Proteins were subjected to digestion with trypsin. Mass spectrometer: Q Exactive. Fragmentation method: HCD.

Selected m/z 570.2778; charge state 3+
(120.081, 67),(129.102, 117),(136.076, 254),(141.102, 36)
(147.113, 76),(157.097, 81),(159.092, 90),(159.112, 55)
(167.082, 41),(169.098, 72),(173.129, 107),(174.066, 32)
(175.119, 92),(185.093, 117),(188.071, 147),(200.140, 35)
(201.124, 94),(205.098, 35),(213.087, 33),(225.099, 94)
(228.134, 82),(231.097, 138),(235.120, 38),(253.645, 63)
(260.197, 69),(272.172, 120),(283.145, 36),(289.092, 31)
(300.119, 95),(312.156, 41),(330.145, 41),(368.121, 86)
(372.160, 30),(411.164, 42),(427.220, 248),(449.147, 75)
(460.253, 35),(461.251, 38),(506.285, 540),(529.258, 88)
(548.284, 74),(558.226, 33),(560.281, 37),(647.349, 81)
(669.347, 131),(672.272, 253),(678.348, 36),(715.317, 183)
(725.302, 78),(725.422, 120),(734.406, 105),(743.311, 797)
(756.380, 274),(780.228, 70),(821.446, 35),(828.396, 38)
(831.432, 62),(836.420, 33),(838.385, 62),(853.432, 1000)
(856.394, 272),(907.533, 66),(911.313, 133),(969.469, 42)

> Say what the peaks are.
y1 (175.119), y2 (272.172), y4 (506.285), y4++ (253.645), y5 (669.347), y6 (756.380), y7 (853.432), y7++ (427.220), b2 (225.099), b4 (411.164), b5 (558.226), b7 (672.272), b8 (743.311), b8++ (372.160), b9 (856.394), b8-H2O (725.302), b9-H2O (838.385), a8 (715.317), a9 (828.396), internal-PS-CO (157.097), internal-PS-H2O (167.082), internal-PS (185.093), internal-FG (205.098), internal-PH (235.120), Imm-F (120.081), Imm-Y (136.076)

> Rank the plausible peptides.
SHADFGGALPSYPHPR (99%)

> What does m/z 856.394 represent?
mz=856.394; ion=b9; description=the first 9 residues (SHADFGGAL), charge 1+

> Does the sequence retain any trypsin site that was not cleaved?
No missed cleavages.